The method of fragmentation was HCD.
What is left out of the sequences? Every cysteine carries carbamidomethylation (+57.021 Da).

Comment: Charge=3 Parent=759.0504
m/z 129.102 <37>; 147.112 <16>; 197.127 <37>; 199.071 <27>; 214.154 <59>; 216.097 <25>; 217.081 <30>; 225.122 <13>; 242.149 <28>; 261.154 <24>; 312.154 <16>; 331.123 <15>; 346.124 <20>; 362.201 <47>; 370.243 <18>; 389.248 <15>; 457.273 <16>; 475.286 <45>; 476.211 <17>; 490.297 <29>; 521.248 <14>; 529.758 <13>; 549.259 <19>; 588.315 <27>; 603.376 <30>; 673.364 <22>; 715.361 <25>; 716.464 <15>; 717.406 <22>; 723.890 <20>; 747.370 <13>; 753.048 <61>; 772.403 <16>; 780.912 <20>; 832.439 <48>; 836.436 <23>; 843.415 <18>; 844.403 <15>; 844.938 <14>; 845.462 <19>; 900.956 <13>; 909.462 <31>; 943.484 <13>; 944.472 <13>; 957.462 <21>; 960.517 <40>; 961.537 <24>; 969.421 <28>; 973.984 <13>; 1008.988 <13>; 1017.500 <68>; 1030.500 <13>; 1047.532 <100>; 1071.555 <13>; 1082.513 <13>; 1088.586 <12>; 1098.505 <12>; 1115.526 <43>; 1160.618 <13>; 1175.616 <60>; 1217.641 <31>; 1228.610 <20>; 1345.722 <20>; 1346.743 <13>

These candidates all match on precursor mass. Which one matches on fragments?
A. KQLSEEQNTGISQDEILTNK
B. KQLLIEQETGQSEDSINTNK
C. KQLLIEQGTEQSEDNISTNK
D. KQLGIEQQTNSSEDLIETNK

The peptide is KQLSEEQNTGISQDEILTNK (A). Match counts for b and y ions: 19 for A, 5 for B, 6 for C and 7 for D.

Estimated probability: 99%
Annotated peaks:
147.112	y1+ +K
261.154	y2+ +N
362.201	y3+ +T
475.286	y4+ +L
717.406	y6+ +EI
832.439	y7+ +D
960.517	y8+ +Q
1047.532	y9+ +S
1160.618	y10+ +I
1217.641	y11+ +G
370.243	b3+ +KQL
457.273	b4+ +S
715.361	b6+ +EE
843.415	b7+ +Q
957.462	b8+ +N
529.758	b9++ +T
1115.526	b10+ +G
1228.610	b11+ +I
844.403	b15++
129.102	y1-H2O+
943.484	y8-NH3+
1030.500	y9-NH3+
521.248	b9-NH3++
1098.505	b10-NH3+
549.259	b10-H2O++
753.048	precursor-H2O+++
199.071	SE-H2O internal
214.154	QL-CO internal
216.097	NT internal
217.081	SE internal
242.149	QL internal
331.123	SQD internal
346.124	SEE internal